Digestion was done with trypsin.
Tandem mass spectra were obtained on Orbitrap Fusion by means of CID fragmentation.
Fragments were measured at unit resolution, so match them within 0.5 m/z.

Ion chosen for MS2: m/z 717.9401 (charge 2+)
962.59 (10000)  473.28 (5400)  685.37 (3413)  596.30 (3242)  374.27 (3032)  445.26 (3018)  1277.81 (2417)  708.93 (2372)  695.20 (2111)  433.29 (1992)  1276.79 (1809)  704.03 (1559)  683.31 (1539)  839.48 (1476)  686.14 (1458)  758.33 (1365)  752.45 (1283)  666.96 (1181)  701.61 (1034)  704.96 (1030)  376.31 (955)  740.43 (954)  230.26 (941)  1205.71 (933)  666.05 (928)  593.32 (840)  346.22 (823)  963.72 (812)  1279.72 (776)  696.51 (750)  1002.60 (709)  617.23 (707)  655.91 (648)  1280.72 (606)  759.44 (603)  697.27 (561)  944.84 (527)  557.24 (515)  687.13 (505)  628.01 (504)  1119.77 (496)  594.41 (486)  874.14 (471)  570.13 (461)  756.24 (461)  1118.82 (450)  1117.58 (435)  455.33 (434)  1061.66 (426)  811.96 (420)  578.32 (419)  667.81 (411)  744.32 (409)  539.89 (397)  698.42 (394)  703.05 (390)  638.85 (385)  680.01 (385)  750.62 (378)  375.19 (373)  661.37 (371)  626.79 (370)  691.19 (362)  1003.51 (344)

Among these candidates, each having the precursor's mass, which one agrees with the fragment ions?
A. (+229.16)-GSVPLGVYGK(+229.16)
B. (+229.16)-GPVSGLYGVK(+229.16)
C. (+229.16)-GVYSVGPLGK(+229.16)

A - (+229.16)-GSVPLGVYGK(+229.16). Series b and y, matched ions: 14 for A, 5 for B and 3 for C.

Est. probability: 0.99
Fragment assignments: 376.31 (y(1)), 433.29 (y(2)), 596.30 (y(3)), 752.45 (y(5)), 962.59 (y(7)), 1061.66 (y(8)), 374.27 (b(2)), 473.28 (b(3)), 683.31 (b(5)), 740.43 (b(6)), 839.48 (b(7)), 1002.60 (b(8)), 578.32 (y(3)-H2O), 455.33 (b(3)-H2O), 346.22 (a(2)), 445.26 (a(3)), 708.93 (precursor-H2O++), 375.19 (b(2) M+1), 963.72 (y(7) M+1), 1003.51 (b(8) M+1)